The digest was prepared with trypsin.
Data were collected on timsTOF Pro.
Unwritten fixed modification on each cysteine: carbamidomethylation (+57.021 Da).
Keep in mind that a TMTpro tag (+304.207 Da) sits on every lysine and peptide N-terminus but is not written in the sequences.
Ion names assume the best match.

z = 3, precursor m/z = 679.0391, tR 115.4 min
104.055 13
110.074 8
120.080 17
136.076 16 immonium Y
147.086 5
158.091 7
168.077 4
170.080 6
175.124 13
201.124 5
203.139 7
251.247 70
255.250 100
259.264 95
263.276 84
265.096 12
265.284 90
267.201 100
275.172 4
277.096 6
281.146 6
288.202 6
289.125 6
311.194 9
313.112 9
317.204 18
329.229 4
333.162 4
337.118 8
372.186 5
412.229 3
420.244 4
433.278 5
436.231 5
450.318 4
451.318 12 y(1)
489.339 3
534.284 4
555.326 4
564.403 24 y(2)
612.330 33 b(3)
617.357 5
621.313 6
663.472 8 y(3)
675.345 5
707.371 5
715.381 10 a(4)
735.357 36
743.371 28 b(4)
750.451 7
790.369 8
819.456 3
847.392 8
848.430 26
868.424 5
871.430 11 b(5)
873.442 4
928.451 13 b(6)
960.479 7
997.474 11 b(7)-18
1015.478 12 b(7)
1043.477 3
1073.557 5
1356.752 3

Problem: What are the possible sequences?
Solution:
- SYGMQGSVEEVLK (confidence 99%)

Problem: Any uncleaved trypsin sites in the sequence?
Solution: Missed sites: 0.

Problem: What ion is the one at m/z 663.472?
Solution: m/z 663.472 is labelled y(3), which refers to the last 3 residues (VLK), charge 1+.

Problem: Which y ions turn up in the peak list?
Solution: y1, y2 and y3.

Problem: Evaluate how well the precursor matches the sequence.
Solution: The theoretical value, m/z 679.0390, yields a relative error of +0.1 ppm.